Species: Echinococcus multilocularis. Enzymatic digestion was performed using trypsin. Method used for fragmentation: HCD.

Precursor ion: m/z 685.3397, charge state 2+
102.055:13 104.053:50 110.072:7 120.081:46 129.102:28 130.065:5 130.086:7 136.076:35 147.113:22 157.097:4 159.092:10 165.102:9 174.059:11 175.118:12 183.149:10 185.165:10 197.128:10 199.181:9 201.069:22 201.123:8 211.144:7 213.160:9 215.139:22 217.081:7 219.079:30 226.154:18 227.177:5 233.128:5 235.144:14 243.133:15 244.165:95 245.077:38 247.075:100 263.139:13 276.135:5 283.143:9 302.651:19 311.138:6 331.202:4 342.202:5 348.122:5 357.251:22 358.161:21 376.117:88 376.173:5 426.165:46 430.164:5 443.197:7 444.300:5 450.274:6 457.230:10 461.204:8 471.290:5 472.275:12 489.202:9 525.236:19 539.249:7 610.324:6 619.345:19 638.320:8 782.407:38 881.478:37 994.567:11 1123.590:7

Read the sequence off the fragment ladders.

Precursor (2+) at m/z 685.3397: neutral mass 1368.665 Da.

y series from the C-terminal end, starting value H2O + H+ (19.018):
y1 147.113: +128.095 = K
y2 244.165: +97.052 = P
y3 357.251: +113.086 = L/I
y4 472.275: +115.024 = D
y5 619.345: +147.070 = F
y6 782.407: +163.062 = Y
y7 881.478: +99.071 = V
y8 994.567: +113.089 = L/I
From the last y ion to the whole peptide (MH+): 375.11 = residues left unassigned

b ladder, starting at 1.007 for a proton, read from the N-terminus:
b2 247.075: +246.068 = a gap (could be D + M, in either order)
b3 376.117: +129.042 = E
b4 489.202: +113.085 = L/I

Together the steps give [246.068 Da]ELVYFDLPK, with each open stretch written as its mass. Leu and Ile weigh the same, so both are written L.

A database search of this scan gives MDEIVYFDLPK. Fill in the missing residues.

246.068 Da is MD, whose residues add up to 246.067.
The peptide's calculated mass is 1368.664 Da.

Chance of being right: 99%
Annotation: imm(E) = 102.055, imm(M) = 104.053, imm(F) = 120.081, y1-H2O = 129.102, y1-NH3 = 130.086, imm(Y) = 136.076, y1 = 147.113, internal-LP-CO = 183.149, internal-IV-CO = 185.165, internal-LP = 211.144, internal-IV = 213.160, internal-EI-CO = 215.139, internal-DE-CO = 217.081, a2 = 219.079, y2-H2O = 226.154, internal-VY-CO = 235.144, internal-EI = 243.133, y2 = 244.165, internal-DE = 245.077, b2 = 247.075, internal-VY = 263.139, internal-YF-CO = 283.143, internal-YF = 311.138, internal-EIV = 342.202, a3 = 348.122, y3 = 357.251, internal-DEI = 358.161, b3 = 376.117, internal-YFD = 426.165, internal-DEIV = 457.230, a4 = 461.204, y4 = 472.275, b4 = 489.202, internal-VYFD = 525.236, internal-YFDL = 539.249, y5 = 619.345, y6 = 782.407, y7 = 881.478, y8 = 994.567